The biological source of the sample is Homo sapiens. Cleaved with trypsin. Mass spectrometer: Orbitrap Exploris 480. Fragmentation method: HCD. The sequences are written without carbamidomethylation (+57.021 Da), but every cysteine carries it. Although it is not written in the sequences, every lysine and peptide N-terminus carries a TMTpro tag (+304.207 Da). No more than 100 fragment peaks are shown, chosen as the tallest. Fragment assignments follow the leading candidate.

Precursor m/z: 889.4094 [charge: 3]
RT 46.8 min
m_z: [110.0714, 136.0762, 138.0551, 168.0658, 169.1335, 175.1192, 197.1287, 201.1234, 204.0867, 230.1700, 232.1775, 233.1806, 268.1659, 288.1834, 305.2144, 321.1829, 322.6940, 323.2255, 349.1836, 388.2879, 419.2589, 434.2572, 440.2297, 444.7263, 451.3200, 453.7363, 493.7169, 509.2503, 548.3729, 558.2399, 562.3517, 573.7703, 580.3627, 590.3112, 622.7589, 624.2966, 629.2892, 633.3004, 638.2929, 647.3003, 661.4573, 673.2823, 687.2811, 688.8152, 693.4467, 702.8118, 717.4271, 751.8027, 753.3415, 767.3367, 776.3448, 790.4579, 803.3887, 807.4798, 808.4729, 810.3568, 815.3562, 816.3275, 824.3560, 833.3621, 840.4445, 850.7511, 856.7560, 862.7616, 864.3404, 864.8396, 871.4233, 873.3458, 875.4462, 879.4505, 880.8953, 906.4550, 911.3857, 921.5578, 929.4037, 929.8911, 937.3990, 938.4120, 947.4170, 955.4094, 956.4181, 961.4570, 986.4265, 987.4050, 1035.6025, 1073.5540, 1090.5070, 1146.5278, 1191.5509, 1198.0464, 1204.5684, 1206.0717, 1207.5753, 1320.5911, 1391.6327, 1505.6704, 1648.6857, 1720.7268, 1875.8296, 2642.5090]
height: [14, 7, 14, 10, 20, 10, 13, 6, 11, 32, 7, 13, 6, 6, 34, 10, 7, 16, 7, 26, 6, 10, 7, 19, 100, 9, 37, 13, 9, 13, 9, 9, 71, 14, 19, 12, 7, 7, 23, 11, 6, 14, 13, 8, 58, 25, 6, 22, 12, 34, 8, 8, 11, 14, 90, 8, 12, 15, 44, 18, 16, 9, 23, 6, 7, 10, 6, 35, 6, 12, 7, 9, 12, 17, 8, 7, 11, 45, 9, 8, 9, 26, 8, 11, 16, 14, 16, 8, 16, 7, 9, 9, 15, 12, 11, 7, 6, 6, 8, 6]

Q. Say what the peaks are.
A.
288.1834  b2++
305.2144  tag ion
322.6940  b3-H3PO4++
419.2589  b1
444.7263  b5-H3PO4++
451.3200  y1
493.7169  b5++
509.2503  b6-H3PO4++
558.2399  b6++
562.3517  y2-H2O
573.7703  b7-H3PO4++
580.3627  y2
622.7589  b7++
638.2929  b8-H3PO4++
687.2811  b8++
693.4467  y3
702.8118  b9-H3PO4++
751.8027  b9++
767.3367  b10-H3PO4++
790.4579  y4-H2O
808.4729  y4
816.3275  b10++
824.3560  b11-H3PO4++
856.7560  precursor-H3PO4+++
864.3404  b11-H2O++
864.8396  b11-NH3++
873.3458  b11++
880.8953  b12-H3PO4++
921.5578  y5
929.8911  b12++
938.4120  b13-H3PO4++
986.4265  b5
987.4050  b13++
1035.6025  y6
1146.5278  b7-H3PO4
1875.8296  b13-H3PO4

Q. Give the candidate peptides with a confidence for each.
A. NRS[Phospho]EDEEEEENIDLEK [highly likely, 90%]

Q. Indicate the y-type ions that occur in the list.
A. y1, y2, y3, y4, y5 and y6.

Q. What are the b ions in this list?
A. b1, b2, b5, b6, b7, b8, b9, b10, b11, b12 and b13.

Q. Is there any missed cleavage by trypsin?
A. 1 altogether: after R2.